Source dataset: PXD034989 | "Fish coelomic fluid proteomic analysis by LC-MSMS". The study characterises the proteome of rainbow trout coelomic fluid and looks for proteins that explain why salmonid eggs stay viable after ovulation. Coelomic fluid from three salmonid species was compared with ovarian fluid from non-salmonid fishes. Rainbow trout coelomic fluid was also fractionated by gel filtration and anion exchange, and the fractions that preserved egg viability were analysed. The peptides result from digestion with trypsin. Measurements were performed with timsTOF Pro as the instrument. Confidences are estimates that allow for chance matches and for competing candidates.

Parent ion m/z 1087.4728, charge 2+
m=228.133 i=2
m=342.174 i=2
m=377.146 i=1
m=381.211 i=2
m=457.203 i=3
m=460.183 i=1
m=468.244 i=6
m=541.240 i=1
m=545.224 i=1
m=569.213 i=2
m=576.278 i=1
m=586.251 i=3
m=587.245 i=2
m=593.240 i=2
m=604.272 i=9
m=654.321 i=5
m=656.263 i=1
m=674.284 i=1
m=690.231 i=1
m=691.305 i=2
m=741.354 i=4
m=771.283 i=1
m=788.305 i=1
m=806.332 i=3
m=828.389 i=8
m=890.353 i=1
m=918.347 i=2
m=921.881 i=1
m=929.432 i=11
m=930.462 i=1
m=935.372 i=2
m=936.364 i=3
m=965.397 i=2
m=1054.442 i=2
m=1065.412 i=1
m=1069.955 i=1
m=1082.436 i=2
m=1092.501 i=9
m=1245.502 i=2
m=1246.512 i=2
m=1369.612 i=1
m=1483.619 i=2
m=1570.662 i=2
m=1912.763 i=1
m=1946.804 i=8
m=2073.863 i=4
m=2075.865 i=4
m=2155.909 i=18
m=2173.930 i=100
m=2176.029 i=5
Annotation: {"2173.930": "precursor", "929.432": "y8", "1092.501": "y9", "604.272": "b5", "1946.804": "y16", "828.389": "y7", "468.244": "y4", "654.321": "y5", "741.354": "y6", "457.203": "b4", "806.332": "b7", "691.305": "b6", "1082.436": "b9", "918.347": "b8-17", "381.211": "y3", "1483.619": "y12", "1570.662": "y13", "1246.512": "b10 M+1", "587.245": "b5-17", "1054.442": "a9", "1245.502": "b10", "228.133": "b2", "342.174": "b3", "965.397": "y16-17(2+)", "935.372": "b8", "674.284": "b6-17", "1065.412": "b9-17", "377.146": "internal NDF", "576.278": "a5"}
Rank 1: VQNDFSDEFYTSSWSYAK
P(correct): 0.99
Monoisotopic mass: 2172.9276 Da
Error: +1.6 ppm
Share of listed intensity explained: 78%
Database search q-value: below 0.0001
Observed mass: 2172.931 Da